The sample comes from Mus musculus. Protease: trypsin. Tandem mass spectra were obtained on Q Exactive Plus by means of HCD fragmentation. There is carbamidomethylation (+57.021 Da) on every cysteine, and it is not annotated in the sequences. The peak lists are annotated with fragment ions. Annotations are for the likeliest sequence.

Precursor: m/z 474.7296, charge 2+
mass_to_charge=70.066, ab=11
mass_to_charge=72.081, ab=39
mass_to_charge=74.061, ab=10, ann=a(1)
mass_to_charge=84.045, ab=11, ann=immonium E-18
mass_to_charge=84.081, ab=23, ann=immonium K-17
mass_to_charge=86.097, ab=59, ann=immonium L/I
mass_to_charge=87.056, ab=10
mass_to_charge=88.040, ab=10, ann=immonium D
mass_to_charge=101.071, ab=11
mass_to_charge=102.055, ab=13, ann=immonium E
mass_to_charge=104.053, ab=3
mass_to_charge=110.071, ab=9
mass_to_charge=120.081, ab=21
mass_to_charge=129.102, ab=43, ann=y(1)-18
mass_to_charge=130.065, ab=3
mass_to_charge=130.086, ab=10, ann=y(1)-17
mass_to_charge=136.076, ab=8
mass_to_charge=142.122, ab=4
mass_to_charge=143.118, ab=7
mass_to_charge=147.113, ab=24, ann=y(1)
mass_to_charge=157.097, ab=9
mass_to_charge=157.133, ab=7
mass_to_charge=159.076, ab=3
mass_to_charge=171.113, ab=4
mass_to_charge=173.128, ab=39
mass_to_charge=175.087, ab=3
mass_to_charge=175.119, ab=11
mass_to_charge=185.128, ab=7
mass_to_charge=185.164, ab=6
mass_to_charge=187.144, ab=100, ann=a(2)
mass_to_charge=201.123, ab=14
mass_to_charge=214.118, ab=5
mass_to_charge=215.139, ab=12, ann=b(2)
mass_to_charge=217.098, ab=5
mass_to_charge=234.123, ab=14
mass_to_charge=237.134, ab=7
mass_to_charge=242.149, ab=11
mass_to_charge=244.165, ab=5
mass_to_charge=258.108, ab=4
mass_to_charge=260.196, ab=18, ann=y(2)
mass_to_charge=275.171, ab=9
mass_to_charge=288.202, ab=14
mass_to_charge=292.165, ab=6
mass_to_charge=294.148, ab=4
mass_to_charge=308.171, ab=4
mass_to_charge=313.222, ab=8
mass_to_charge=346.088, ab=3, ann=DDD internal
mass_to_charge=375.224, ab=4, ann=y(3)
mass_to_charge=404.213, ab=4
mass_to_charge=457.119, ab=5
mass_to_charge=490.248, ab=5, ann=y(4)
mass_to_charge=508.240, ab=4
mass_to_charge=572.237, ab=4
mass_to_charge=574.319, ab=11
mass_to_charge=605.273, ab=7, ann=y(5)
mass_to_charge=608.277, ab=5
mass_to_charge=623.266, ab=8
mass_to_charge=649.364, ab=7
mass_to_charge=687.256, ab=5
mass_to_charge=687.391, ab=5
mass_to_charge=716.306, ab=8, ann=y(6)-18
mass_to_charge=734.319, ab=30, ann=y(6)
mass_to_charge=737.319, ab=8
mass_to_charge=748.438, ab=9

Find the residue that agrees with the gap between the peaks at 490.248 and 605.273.
The residue mass of aspartate (D) is 115.027, which matches the gap of 115.025.

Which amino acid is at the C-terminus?
Lysine, i.e. K.

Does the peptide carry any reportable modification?
No, nothing to report.

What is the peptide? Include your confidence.
TIEDDDLK
Confidence: 0.99
Further peaks fit a co-eluting peptide: VHAENGELVAEGAK, charge 3, m/z 475.24; its peaks: 237.134 b(2), 275.171 y(3), 308.171 b(3), 404.213 y(4), 574.319 y(6), 608.277 b(6), 737.319 b(7)